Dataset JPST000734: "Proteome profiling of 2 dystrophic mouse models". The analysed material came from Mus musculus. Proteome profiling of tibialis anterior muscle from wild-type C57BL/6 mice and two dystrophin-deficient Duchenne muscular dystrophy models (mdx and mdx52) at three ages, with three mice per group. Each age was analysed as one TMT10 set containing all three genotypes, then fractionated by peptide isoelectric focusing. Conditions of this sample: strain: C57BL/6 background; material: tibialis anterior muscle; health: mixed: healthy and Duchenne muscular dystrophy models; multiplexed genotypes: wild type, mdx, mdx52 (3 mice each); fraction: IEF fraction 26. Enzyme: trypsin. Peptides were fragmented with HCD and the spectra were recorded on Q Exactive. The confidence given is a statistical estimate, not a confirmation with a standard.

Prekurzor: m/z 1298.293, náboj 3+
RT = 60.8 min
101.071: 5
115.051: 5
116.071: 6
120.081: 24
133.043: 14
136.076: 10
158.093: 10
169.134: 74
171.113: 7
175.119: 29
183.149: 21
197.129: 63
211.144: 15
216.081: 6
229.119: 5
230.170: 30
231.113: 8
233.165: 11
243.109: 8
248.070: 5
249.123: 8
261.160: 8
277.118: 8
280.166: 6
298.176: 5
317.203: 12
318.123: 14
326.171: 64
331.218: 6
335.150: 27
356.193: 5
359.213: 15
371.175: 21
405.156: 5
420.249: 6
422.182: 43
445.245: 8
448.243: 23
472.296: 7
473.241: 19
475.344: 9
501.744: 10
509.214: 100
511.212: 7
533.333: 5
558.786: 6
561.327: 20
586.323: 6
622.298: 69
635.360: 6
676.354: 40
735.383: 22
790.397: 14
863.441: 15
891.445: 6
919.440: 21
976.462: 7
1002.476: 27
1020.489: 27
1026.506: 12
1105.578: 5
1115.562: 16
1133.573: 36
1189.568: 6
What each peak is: 175.119 = y1 +R, 335.150 = y2 +C[+57.0215], 422.182 = y3 +S, 509.214 = y4 +S, 622.298 = y5 +L, 735.383 = y6 +I, 863.441 = y7 +Q, 1026.506 = y8 +Y, 1189.568 = y9 +Y, 317.203 = b1 +[+229.1629]-S, 448.243 = b2 +M, 561.327 = b3 +I, 676.354 = b4 +D, 790.397 = b5 +N, 919.440 = b6 +E, 1020.489 = b7 +T, 1133.573 = b8 +L, 158.093 = y1-NH3, 318.123 = y2-NH3, 405.156 = y3-NH3, 1002.476 = b7-H2O, 1115.562 = b8-H2O, 420.249 = a2, 533.333 = a3, 891.445 = a6, 1105.578 = a8, 115.051 = int GG, 169.134 = int PV-CO, 171.113 = int LG, 183.149 = int LP-CO, 197.129 = int PV, 211.144 = int LP, 229.119 = int ID, 233.165 = int FL-CO, 243.109 = int NQ, 248.070 = int SC[+57.0215], 249.123 = int EF-CO, 261.160 = int FL, 277.118 = int EF, 326.171 = int PVE, 356.193 = int LGGQ, 371.175 = int PLC[+57.0215], 473.241 = int PVEF, 586.323 = int PVEFL, 101.071 = imm. Q, 120.081 = imm. F, 133.043 = imm. C(cam), 136.076 = imm. Y, 230.170 = intact tag
Interpretation: [+229.1629]-SMIDNETLPVEFLGGQPLC[+57.0215]MNQYYQILSSC[+57.0215]R
Match probability: 0.99
Next best: none in contention
PTMs: a TMT 6/10/11-plex tag on the N-terminus, carbamidomethylation on C19 and carbamidomethylation on C30
Chemical formula: C166[13C]4H267N42[15N]O53S4
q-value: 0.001
Measured neutral mass: 3891.857 Da